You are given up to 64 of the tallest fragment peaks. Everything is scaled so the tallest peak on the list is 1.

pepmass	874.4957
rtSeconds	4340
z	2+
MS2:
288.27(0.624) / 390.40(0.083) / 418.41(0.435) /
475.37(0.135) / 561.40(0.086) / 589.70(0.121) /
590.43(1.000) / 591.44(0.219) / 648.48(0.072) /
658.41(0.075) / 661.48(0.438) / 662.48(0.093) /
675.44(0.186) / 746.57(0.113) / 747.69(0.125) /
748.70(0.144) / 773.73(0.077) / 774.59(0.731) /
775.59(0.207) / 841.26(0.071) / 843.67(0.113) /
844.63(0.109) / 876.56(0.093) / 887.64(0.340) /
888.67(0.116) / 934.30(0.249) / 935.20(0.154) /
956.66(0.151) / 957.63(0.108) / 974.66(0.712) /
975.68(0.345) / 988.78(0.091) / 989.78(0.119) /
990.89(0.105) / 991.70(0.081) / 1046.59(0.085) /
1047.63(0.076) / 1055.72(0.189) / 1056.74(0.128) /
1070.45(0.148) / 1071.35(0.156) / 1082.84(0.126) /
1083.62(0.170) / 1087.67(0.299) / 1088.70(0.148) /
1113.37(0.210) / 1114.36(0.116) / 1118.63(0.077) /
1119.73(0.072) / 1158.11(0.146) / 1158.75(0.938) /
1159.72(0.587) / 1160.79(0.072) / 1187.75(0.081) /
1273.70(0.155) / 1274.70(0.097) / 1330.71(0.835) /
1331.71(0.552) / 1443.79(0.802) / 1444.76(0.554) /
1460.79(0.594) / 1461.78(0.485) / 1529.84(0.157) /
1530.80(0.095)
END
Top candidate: [iTRAQ8plex]-LGDAILSVNGTDLR
Reliability: 99%
Modified residues: an iTRAQ 8-plex tag on the N-terminus; Chemical formula: C68[13C]7H130N21[15N]O25; Explained intensity: 66%; Bond coverage: 8 of 13
Labelled peaks: {"288.27": "y2", "561.40": "y5", "675.44": "y6", "1087.67": "y10", "1158.75": "y11", "1273.70": "y12", "1330.71": "y13", "418.41": "b1", "475.37": "b2", "590.43": "b3", "661.48": "b4", "887.64": "b6", "1187.75": "b9", "1460.79": "b12", "658.41": "y6-NH3", "956.66": "b7-H2O", "1055.72": "b8-H2O", "390.40": "a1", "746.57": "a5", "774.59": "b5 or y7", "974.66": "y9 or b7", "591.44": "b3 M+1", "662.48": "b4 M+1", "888.67": "b6 M+1", "1056.74": "b8-H2O M+1", "1088.70": "y10 M+1", "1159.72": "y11 M+1", "1274.70": "y12 M+1", "1331.71": "y13 M+1", "1461.78": "b12 M+1"}

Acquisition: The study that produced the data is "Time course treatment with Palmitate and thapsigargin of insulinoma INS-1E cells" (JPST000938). Sample origin: Rattus rattus. Recorded for this sample: material: INS-1E insulinoma cells; strain: INS-1E. The protein sample was treated with trypsin for digestion. Instrument and fragmentation method: LTQ Orbitrap Velos, CID. Expect fragment mass errors of up to 0.5 m/z.